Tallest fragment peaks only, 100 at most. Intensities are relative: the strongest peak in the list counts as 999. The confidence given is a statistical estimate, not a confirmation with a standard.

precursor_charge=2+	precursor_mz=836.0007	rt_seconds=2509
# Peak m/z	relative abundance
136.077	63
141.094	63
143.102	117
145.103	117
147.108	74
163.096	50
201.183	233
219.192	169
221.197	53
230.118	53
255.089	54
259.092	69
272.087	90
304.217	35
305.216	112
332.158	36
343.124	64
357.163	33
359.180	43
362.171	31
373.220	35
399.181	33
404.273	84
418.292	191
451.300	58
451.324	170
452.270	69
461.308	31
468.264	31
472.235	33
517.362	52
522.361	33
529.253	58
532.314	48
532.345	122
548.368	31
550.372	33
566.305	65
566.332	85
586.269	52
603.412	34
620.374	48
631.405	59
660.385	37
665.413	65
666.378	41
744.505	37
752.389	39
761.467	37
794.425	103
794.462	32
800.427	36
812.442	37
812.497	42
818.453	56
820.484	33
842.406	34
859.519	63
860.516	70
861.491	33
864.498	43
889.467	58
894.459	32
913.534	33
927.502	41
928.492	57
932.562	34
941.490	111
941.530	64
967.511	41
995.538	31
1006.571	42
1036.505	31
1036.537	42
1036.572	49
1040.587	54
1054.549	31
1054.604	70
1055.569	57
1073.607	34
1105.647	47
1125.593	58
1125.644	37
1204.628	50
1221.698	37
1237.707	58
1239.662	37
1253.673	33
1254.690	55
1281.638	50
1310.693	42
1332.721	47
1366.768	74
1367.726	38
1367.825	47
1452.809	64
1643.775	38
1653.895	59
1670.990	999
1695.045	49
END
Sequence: (+304.21)-LNVLDFVDK(+304.21), 90%
Modified residues: an iTRAQ 8-plex tag on the N-terminus and an iTRAQ 8-plex tag on K9
Chemical formula: C63[13C]14H127N17[15N]2O21
Calculated monoisotopic mass: 1669.9864 Da
Precursor error: +0.2 ppm
Measured neutral mass: 1669.987 Da
Assigned peaks: b1 (418.292), y1 (451.324), b2 (532.345), a3 (603.412), b3 (631.405), y3 (665.413), b4 (744.505), y4-H2O (794.462), y4 (812.497), b5 (859.519), b5 isotope (860.516), y5 (927.502), b6 (1006.571), y6 (1040.587), b7 (1105.647), prec (1670.990)

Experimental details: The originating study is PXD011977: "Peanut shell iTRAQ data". Organism(s): Arachis hypogaea. Sample conditions: run type: fraction series; material: shell; extract: high-pH reversed-phase peptide fraction; itraq channels: mixed treatment conditions. Digestion of the proteins employed trypsin. Acquisition was done on TripleTOF 5600.